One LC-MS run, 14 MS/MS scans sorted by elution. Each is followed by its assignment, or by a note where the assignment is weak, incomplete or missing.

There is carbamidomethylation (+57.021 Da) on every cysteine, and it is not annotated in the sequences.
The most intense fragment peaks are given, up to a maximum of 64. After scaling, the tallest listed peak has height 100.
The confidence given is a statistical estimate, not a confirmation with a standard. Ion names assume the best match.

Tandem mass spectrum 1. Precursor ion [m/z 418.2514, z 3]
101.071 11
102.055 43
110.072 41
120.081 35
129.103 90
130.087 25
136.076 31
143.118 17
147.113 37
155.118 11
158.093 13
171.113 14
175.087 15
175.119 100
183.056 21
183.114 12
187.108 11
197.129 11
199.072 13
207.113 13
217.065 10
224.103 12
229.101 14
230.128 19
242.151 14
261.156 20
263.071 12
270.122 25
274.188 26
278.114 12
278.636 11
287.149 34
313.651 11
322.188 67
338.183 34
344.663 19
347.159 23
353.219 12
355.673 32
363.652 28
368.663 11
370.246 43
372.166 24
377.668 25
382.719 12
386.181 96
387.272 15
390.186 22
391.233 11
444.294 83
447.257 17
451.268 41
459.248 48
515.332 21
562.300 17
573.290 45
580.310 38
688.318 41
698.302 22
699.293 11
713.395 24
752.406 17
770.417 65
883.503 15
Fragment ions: y1 +R at 175.119 | y2 +V at 274.188 | y3 +L at 387.272 | y4 +G at 444.294 | y5 +A at 515.332 | y7 +ES(-18.01) at 713.395 | y8 +G at 770.417 | y9 +L at 883.503 | b4 at 370.246 | y1-NH3 at 158.093 | y8-H2O at 752.406 | b2-NH3 at 183.114 | b4-NH3 at 353.219 | internal-AAV at 242.151 | imm. E at 102.055
What it could be:
1. KAAVLGES(-18.01)AGLVR	about even, 60%
2. KAAVLGE(-18.01)SAGLVR	less likely, 30%

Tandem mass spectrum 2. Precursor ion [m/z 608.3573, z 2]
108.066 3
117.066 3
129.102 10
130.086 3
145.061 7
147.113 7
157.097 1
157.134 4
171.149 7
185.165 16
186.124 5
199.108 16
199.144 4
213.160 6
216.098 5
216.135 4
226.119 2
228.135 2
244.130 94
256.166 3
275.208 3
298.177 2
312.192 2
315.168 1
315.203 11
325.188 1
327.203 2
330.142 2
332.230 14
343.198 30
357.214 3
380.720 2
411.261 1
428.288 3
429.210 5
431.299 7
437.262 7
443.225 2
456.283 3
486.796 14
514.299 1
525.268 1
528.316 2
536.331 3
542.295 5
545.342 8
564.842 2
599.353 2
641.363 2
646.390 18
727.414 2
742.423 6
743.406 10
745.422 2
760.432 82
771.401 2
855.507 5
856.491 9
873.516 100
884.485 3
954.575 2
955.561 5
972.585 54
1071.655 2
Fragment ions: y1 +K at 147.113 | y2 +K at 275.208 | y3 +G at 332.230 | y4 +V at 431.299 | y5 +N at 545.342 | y6 +T at 646.390 | y7 +N at 760.432 | y7^2 at 380.720 | y8 +I at 873.516 | y8^2 at 437.262 | y9 +V at 972.585 | y9^2 at 486.796 | y10 +V at 1071.655 | y10^2 at 536.331 | y11^2 +G at 564.842 | b2 +SG at 145.061 | b3 +V at 244.130 | b4 +V at 343.198 | b5 +I at 456.283 | b9 at 884.485 | y1-H2O at 129.102 | y1-NH3 at 130.086 | y3-NH3 at 315.203 | y5-NH3 at 528.316 | y7-H2O at 742.423 | y7-NH3 at 743.406 | y8-H2O at 855.507 | y8-NH3 at 856.491 | y9-H2O at 954.575 | y9-NH3 at 955.561 | b3-H2O at 226.119 | b4-H2O at 325.188 | a2 at 117.066 | a3 at 216.135 | a5 at 428.288 | parent-H2O^2 at 599.353 | internal-GV at 157.097 | internal-VV-CO at 171.149 | internal-VI-CO at 185.165 | internal-GK at 186.124 | internal-VV at 199.144 | internal-VI at 213.160 | internal-NT at 216.098 | internal-IN at 228.135 | internal-GVV at 256.166 | internal-TNV at 315.168 | internal-VIN at 327.203 | internal-NTN at 330.142 | internal-NTNV at 429.210 | internal-INTN at 443.225
What it could be:
1. SGVVINTNVGKK	almost certain, 99%
Formula: C52H94N16O17 | Residues whose order the peaks leave open: none

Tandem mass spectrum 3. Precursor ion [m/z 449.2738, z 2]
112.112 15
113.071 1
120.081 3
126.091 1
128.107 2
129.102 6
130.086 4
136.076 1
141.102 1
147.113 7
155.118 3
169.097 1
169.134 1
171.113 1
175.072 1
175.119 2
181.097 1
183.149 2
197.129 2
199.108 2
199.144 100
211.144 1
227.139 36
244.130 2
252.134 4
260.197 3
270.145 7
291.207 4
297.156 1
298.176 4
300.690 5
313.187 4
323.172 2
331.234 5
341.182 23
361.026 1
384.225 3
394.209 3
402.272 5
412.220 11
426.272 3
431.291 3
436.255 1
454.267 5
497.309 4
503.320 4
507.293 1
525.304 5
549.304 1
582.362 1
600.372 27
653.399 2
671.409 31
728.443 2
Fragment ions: y1 +K at 147.113 | y2 +I at 260.197 | y3 +A at 331.234 | y4 +A at 402.272 | y5 +T at 503.320 | y6 +P at 600.372 | y6^2 at 300.690 | y7 +A at 671.409 | b2 +(+26.02)-SL at 227.139 | b3 +A at 298.176 | y1-H2O at 129.102 | y1-NH3 at 130.086 | y6-H2O at 582.362 | y7-H2O at 653.399 | b6-H2O at 549.304 | a2 at 199.144 | internal-AP-CO at 141.102 | internal-AP at 169.097 | internal-PT-CO at 171.113 | internal-PT-H2O at 181.097 | internal-PT at 199.108 | internal-TAA at 244.130 | internal-APT-H2O at 252.134 | internal-APT at 270.145 | internal-APTA at 341.182 | internal-PTAAI at 454.267
What it could be:
1. (+26.02)-SLAPTAAIK	more likely than not, 70%
2. something unlisted	less likely, 30%

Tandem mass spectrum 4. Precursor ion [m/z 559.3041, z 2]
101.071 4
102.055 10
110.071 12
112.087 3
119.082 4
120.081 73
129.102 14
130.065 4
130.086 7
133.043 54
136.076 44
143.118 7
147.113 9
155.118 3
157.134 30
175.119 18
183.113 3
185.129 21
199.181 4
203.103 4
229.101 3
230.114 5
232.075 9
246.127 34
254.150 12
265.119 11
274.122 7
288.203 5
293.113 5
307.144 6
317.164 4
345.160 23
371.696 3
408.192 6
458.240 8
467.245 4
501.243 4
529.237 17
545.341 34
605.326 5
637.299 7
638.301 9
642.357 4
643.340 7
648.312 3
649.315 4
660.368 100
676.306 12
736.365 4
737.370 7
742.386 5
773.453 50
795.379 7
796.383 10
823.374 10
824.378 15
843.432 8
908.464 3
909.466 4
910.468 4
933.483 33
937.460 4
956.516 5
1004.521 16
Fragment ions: y1 +R at 175.119 | y2 +L at 288.203 | y5 +GTV at 545.341 | y6 +N(+0.98) at 660.368 | y7 +L at 773.453 | y8 +C at 933.483 | y8^2 at 467.245 | y9 +A at 1004.521 | b2 +LA at 185.129 | b3 +C at 345.160 | b4 +L at 458.240 | y6-H2O at 642.357 | y6-NH3 at 643.340 | a2 at 157.134 | a3 at 317.164 | internal-AC at 232.075 | internal-CL-CO at 246.127 | internal-CL at 274.122 | imm. R-NH3 at 112.087 | imm. C(cam) at 133.043
What it could be:
1. LACLN(+0.98)GTVLR	almost certain, 99%
Formula: C47H84N14O15S | Residues whose order the peaks leave open: G6-V8

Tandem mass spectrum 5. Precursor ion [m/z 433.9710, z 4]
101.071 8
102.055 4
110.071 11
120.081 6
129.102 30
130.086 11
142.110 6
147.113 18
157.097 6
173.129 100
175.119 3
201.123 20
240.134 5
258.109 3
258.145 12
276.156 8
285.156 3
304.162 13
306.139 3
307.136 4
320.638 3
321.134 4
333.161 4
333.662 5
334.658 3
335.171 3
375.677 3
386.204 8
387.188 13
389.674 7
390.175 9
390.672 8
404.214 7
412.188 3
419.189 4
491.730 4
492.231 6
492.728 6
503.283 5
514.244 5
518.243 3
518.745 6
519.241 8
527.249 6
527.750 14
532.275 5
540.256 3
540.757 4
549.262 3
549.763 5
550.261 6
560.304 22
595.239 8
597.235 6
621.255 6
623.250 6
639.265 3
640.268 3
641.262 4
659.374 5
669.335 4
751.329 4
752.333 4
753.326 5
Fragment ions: y1 +R at 175.119 | y2 +E at 304.162 | y3 +D at 419.189 | y4 +L at 532.275 | y5 +H at 669.335 | y5^2 at 335.171 | a2 at 157.097 | imm. Q at 101.071 | imm. E at 102.055 | imm. H at 110.071 | imm. F at 120.081
What it could be:
1. PSLTQKDFFHLDER	more likely than not, 65%
2. something unlisted	less likely, 35%

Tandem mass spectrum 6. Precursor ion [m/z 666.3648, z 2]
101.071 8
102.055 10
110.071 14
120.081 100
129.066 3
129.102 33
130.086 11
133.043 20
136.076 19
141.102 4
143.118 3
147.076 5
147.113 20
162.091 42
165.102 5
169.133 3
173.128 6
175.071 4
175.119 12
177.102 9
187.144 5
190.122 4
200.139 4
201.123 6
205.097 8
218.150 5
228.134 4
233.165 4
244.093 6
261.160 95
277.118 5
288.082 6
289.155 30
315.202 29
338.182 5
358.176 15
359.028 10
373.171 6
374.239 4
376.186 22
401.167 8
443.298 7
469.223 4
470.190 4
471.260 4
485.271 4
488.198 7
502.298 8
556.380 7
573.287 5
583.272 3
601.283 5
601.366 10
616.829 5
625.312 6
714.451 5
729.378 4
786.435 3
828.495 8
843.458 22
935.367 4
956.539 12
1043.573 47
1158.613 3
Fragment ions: y1 +K at 147.113 | y2 +A at 218.150 | y3 +P at 315.202 | y4 +K at 443.298 | y5 +L at 556.380 | y7 +DD at 786.435 | y8 +G at 843.458 | y9 +L at 956.539 | y10 +S at 1043.573 | b2 +(+26.02)-VY at 289.155 | b3 +S at 376.186 | y1-H2O at 129.102 | y1-NH3 at 130.086 | y2-H2O at 200.139 | y2-NH3 at 201.123 | b3-H2O at 358.176 | b4-H2O at 471.260 | a2 at 261.160 | internal-GDD at 288.082 | internal-SLGD at 373.171 | internal-LGDD at 401.167 | imm. Y at 136.076
What it could be:
1. (+26.02)-VYSLGDDLKPAK	about even, 50%
2. something unlisted	about even, 50%

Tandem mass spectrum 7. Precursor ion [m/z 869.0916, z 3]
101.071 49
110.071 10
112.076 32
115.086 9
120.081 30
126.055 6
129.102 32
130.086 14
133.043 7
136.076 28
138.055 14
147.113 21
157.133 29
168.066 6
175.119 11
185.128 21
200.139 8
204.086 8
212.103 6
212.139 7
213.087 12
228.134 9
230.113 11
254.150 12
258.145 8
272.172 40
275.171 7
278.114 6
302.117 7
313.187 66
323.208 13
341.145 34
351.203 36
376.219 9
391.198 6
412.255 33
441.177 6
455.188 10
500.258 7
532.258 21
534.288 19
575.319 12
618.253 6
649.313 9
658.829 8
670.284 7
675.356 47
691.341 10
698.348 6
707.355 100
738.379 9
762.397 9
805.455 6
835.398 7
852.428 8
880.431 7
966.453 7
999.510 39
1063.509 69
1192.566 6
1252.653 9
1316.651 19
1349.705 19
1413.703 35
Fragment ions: y1 +K at 147.113 | y2 +Q at 275.171 | y3 +T at 376.219 | y5 +SA at 534.288 | y6 +D at 649.313 | y7 +I at 762.397 | y9 +GM(+15.99) at 966.453 | y10 +P at 1063.509 | y10^2 at 532.258 | y12 +PK(+27.99) at 1316.651 | y12^2 at 658.829 | y13 +P at 1413.703 | y13^2 at 707.355 | b2 +AI at 185.128 | b3 +Q at 313.187 | b4 +V at 412.255 | b5 +Y at 575.319 | b6 +Y at 738.379 | b7 +N at 852.428 | b10 +PDQ at 1192.566 | y1-H2O at 129.102 | y1-NH3 at 130.086 | y2-NH3 at 258.145 | y10-CH4SO at 999.510 | y10-CH4SO^2 at 500.258 | y12-CH4SO at 1252.653 | y13-CH4SO at 1349.705 | y13-CH4SO^2 at 675.356 | y13-H2O^2 at 698.348 | b7-NH3 at 835.398 | a2 at 157.133 | internal-QV-CO at 200.139 | internal-NP at 212.103 | internal-PD at 213.087 | internal-QV at 228.134 | internal-TQ at 230.113 | internal-PK(+27.99) at 254.150 | internal-YN at 278.114 | internal-PGM(+15.99) at 302.117 | internal-PDQ at 341.145 | internal-PPK(+27.99) at 351.203 | internal-QVY at 391.198 | internal-YYN at 441.177 | internal-NPDQ at 455.188 | internal-PDQPPK(+27.99) at 691.341 | imm. Q at 101.071 | imm. Y at 136.076
What it could be:
1. AIQVYYNPDQPPK(+27.99)PGM(+15.99)IDSATQK	more likely than not, 80%
2. AIQVYYNPDQPPK(+27.99)P(+15.99)GMIDSATQK	less likely, 5%

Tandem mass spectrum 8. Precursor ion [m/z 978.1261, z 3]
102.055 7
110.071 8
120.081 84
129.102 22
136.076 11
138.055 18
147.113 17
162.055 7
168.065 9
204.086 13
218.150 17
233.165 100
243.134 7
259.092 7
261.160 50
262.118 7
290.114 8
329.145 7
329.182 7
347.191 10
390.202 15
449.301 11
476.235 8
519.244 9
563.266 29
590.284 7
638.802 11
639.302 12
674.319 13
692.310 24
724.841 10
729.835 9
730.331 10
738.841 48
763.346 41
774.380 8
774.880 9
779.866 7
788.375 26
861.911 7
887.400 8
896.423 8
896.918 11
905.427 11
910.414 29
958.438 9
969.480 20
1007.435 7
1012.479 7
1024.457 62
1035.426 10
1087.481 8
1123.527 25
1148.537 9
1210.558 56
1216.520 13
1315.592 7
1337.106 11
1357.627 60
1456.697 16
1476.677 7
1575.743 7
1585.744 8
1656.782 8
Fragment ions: y1 +K at 147.113 | y2 +A at 218.150 | y3 +E at 347.191 | y4 +E at 476.235 | y5 +S at 563.266 | y6 +E at 692.310 | y7 +A at 763.346 | y8 +F at 910.414 | y9 +N at 1024.457 | y10 +V at 1123.527 | y11 +S at 1210.558 | y12 +F at 1357.627 | y13 +V at 1456.697 | y14 +E at 1585.744 | y15 +A at 1656.782 | b2 +FL at 261.160 | b3 +E at 390.202 | b4 +E at 519.244 | b5 +A at 590.284 | b9 at 1148.537 | b10^2 +Q at 638.802 | b11^2 +A at 674.319 | b12 +E at 1476.677 | b12^2 at 738.841 | b13 +V at 1575.743 | b13^2 at 788.375 | b14^2 +F at 861.911 | b15^2 +S at 905.427 | y1-H2O at 129.102 | y3-H2O at 329.182 | y9-NH3 at 1007.435 | b12-H2O^2 at 729.835 | b12-NH3^2 at 730.331 | b13-NH3^2 at 779.866 | b15-H2O^2 at 896.423 | b15-NH3^2 at 896.918 | a2 at 233.165 | internal-LE at 243.134 | internal-EE at 259.092 | internal-NF at 262.118 | internal-QAE at 329.145 | imm. E at 102.055 | imm. H at 110.071 | imm. F at 120.081 | imm. Y at 136.076 | b10^2 M+1 at 639.302
What it could be:
1. FLEEAKNH(+15.99)YQAEVFSVNFAESEEAK	less likely, 35%
2. something unlisted	more likely than not, 65%

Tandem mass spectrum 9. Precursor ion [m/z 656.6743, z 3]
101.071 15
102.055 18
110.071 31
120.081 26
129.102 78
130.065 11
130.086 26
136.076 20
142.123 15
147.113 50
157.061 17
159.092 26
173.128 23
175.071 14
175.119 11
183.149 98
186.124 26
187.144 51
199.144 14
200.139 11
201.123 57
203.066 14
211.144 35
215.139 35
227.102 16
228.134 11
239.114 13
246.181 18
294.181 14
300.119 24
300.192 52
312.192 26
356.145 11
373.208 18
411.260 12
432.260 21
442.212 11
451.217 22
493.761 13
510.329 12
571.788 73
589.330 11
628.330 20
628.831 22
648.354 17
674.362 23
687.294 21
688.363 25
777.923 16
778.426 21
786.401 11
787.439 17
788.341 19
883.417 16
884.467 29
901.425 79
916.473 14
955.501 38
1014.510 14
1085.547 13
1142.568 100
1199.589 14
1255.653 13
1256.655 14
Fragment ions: nothing assigned
What it could be: not identified

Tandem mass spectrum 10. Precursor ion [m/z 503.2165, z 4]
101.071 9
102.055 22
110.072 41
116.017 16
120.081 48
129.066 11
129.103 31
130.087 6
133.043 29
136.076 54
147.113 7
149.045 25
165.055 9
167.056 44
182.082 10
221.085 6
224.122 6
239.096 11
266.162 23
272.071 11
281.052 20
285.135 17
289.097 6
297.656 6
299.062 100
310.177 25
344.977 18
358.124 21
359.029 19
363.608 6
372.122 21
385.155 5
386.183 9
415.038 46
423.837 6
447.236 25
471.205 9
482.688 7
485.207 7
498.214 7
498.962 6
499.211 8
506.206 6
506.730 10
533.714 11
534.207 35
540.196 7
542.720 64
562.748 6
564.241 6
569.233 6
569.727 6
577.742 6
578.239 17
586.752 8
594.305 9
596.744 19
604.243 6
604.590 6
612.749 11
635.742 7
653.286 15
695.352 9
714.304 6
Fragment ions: nothing assigned
What it could be: no reliable match

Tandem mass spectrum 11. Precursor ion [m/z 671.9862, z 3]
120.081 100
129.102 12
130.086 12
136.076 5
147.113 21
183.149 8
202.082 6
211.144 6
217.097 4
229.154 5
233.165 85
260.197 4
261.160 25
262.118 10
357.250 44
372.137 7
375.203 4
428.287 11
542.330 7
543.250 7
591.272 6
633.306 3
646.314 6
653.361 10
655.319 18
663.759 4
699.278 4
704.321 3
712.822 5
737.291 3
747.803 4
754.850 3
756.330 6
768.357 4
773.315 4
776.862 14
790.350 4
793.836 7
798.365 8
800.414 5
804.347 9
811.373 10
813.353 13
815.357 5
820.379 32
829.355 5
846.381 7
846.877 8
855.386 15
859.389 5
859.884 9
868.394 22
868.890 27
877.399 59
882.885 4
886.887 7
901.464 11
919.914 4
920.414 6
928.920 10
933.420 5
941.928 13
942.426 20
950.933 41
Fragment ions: nothing assigned
What it could be: unassigned

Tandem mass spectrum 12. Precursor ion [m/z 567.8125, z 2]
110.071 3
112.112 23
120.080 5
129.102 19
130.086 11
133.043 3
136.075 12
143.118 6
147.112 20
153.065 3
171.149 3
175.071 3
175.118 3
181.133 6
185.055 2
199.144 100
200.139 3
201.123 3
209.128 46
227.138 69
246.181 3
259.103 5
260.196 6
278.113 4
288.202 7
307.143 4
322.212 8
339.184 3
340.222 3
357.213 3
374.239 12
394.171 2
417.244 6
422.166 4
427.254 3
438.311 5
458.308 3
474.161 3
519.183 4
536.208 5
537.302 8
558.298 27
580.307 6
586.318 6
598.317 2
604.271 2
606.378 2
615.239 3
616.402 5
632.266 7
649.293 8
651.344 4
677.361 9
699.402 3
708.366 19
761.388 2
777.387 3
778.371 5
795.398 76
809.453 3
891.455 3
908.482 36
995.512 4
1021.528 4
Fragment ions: y1 +K at 147.112 | y2 +L at 260.196 | y3 +N at 374.239 | y4 +Y at 537.302 | y5 +N at 651.344 | y6 +G at 708.366 | y7 +S at 795.398 | y8 +I at 908.482 | y9 +S at 995.512 | b2 +(+26.02)-LS at 227.138 | b3 +I at 340.222 | b4 +S at 427.254 | b6 +GN at 598.317 | b7 +Y at 761.388 | y1-H2O at 129.102 | y1-NH3 at 130.086 | y3-NH3 at 357.213 | y7-H2O at 777.387 | y7-NH3 at 778.371 | y8-NH3 at 891.455 | b2-H2O at 209.128 | b3-H2O at 322.212 | b6-H2O at 580.307 | a1 at 112.112 | a2 at 199.144 | internal-SI at 201.123 | internal-SGN at 259.103 | internal-NY at 278.113 | internal-SGNY at 422.166 | imm. Y at 136.075
What it could be:
1. (+26.02)-LSISGNYNLK	more likely than not, 75%
2. something unlisted	less likely, 25%

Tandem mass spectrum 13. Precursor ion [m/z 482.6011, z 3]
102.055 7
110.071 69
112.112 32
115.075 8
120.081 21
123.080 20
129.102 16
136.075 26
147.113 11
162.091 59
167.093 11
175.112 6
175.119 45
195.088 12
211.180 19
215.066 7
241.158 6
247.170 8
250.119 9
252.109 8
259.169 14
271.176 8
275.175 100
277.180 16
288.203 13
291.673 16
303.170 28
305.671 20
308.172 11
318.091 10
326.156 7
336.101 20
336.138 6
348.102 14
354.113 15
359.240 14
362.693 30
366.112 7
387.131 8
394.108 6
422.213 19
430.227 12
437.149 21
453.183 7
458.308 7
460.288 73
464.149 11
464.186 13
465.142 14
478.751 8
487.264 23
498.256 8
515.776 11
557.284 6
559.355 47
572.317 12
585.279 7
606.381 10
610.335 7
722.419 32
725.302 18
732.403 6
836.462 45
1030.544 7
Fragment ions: y1 +R at 175.119 | y2 +I at 288.203 | y3 +A at 359.240 | y4 +T at 460.288 | y5 +V at 559.355 | y6 +Y at 722.419 | y7 +N at 836.462 | y8^2 +H at 487.264 | y9 +G at 1030.544 | y9^2 at 515.776 | y10^2 +L at 572.317 | b2 +(+26.02)-LY at 303.170 | b5 +LGH at 610.335 | b5^2 at 305.671 | b6^2 +N at 362.693 | y2-NH3 at 271.176 | y8-NH3^2 at 478.751 | a1 at 112.112 | a2 at 275.175 | internal-GH-CO at 167.093 | internal-GH at 195.088 | internal-HN at 252.109 | internal-LGH at 308.172 | internal-LGHN at 422.213 | imm. H at 110.071 | imm. Y at 136.075
What it could be:
1. (+26.02)-LYLGHNYVTAIR	highly likely, 85%
2. something unlisted	less likely, 15%
Residues whose order the peaks leave open: L1-Y2

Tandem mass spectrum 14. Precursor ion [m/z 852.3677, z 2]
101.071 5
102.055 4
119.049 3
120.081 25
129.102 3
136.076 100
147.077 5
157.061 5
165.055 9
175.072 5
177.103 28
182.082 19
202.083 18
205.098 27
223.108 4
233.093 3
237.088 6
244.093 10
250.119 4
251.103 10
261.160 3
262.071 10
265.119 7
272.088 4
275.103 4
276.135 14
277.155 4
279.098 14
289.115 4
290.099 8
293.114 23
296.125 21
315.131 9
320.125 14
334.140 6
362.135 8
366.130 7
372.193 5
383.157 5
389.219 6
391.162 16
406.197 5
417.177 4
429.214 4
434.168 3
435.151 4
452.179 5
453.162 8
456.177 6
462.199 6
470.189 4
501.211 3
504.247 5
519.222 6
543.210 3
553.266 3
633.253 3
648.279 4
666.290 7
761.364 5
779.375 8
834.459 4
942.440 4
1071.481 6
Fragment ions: y1 +Y at 182.082 | y2 +N at 296.125 | y3 +S at 383.157 | y4 +S at 470.189 | y5 +Y at 633.253 | b2 +GF at 205.098 | b3 +A at 276.135 | b4 +D at 391.162 | b5 +Q at 519.222 | b6 +F at 666.290 | b7 +L at 779.375 | b8 +Y at 942.440 | b9 +E at 1071.481 | y2-NH3 at 279.098 | y3-NH3 at 366.130 | y4-H2O at 452.179 | y4-NH3 at 453.162 | b5-H2O at 501.211 | b6-H2O at 648.279 | b7-H2O at 761.364 | a2 at 177.103 | internal-SS-CO at 147.077 | internal-SS-H2O at 157.061 | internal-SS at 175.072 | internal-SN at 202.083 | internal-YS-CO at 223.108 | internal-YS-H2O at 233.093 | internal-DQ at 244.093 | internal-YS at 251.103 | internal-FL at 261.160 | internal-YE-CO at 265.119 | internal-YE-H2O at 275.103 | internal-LY at 277.155 | internal-SSN at 289.115 | internal-YE at 293.114 | internal-ADQ at 315.131 | internal-FAD at 334.140 | internal-QFL at 389.219 | internal-LYE at 406.197 | internal-YEY at 456.177 | internal-FADQ at 462.199 | internal-DQFL at 504.247 | internal-YEYS at 543.210 | internal-FLYE at 553.266 | imm. Q at 101.071 | imm. E at 102.055 | imm. F at 120.081 | imm. Y at 136.076
What it could be:
1. GFADQFLYEYSSNY	almost certain, 99%
Formula: C80H102N16O26 | Residues whose order the peaks leave open: G1-F2

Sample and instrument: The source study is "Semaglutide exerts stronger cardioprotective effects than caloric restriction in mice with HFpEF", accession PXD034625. The sample was prepared from Mus musculus. Peptides were generated by digestion with trypsin. Method used for fragmentation: HCD.